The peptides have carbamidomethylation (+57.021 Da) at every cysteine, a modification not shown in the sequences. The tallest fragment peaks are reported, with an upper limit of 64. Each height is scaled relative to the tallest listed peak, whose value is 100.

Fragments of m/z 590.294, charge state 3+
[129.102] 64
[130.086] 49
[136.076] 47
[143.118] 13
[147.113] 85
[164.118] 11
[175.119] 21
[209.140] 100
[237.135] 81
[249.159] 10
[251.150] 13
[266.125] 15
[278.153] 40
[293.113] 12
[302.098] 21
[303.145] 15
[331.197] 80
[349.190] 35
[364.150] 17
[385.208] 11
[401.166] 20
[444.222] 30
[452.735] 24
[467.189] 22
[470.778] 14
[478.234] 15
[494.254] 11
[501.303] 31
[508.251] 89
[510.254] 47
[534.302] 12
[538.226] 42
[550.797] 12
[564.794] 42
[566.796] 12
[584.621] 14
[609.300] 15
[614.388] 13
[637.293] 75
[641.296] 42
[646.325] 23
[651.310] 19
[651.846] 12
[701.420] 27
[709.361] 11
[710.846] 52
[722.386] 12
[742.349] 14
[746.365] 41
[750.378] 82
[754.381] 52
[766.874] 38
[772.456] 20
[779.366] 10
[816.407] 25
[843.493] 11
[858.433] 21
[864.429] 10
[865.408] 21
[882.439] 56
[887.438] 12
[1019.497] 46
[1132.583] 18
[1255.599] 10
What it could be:
* HVDDAVLHQIYEAMK (near certain, 99%)
Molecular formula: C78H121N21O24S
Monoisotopic mass: 1767.8614 Da
Bonds covered: 14 of 14
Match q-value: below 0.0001
Source protein: Putative NADH dehydrogenase/NAD(P)H nitroreductase H16_A1142 (nfnB1, Q0KCI8)
Taxon: Cupriavidus necator
Neutral mass: 1767.860 Da
Order not fixed by the main ion series: none
Peak assignments:
[129.102] 64 [y1-18]
[130.086] 49 [y1-17]
[136.076] 47 [Y immonium]
[143.118] 13 [?]
[147.113] 85 [y1]
[164.118] 11 [?]
[175.119] 21 [?]
[209.140] 100 [a2]
[237.135] 81 [b2]
[249.159] 10 [?]
[251.150] 13 [LH internal]
[266.125] 15 [HQ internal]
[278.153] 40 [y2]
[293.113] 12 [YE internal]
[302.098] 21 [DDA internal]
[303.145] 15 [?]
[331.197] 80 [?]
[349.190] 35 [y3]
[364.150] 17 [YEA internal]
[385.208] 11 [?]
[401.166] 20 [VDDA internal]
[444.222] 30 [b8^2]
[452.735] 24 [?]
[467.189] 22 [b4]
[470.778] 14 [?]
[478.234] 15 [y4]
[494.254] 11 [?]
[501.303] 31 [?]
[508.251] 89 [b9^2]
[510.254] 47 [y8^2]
[534.302] 12 [?]
[538.226] 42 [b5]
[550.797] 12 [?]
[564.794] 42 [b10^2]
[566.796] 12 [y9^2]
[584.621] 14 [p-17^3]
[609.300] 15 [a6]
[614.388] 13 [?]
[637.293] 75 [b6]
[641.296] 42 [y5]
[646.325] 23 [b11^2]
[651.310] 19 [?]
[651.846] 12 [y11^2]
[701.420] 27 [?]
[709.361] 11 [y12^2]
[710.846] 52 [b12^2]
[722.386] 12 [a7]
[742.349] 14 [?]
[746.365] 41 [b13^2]
[750.378] 82 [b7]
[754.381] 52 [y6]
[766.874] 38 [y13^2]
[772.456] 20 [?]
[779.366] 10 [?]
[816.407] 25 [y14^2]
[843.493] 11 [?]
[858.433] 21 [?]
[864.429] 10 [y7-18]
[865.408] 21 [y7-17]
[882.439] 56 [y7]
[887.438] 12 [b8]
[1019.497] 46 [y8]
[1132.583] 18 [y9]
[1255.599] 10 [?]
Looks chimeric with: VGIDVSTTGPAASIGIPSK (3+, m/z 590.66): y3 331.197, b4 385.208, y5 501.303, y6 614.388, y7 701.420, y8 772.456, y9 843.493

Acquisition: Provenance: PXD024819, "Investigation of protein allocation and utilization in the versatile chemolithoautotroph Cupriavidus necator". Taxon: Cupriavidus necator H16. Recorded for this sample: strain: H16 (DSM 428); genome: GCA_000009285.2; material: whole cells; setting: chemostat steady state; medium: minimal medium, ammonium limitation (fructose carbon source); dilution rate: 0.20 per hour. Enzymatic digestion was performed using trypsin. Instrument = Q Exactive HF; fragmentation = HCD.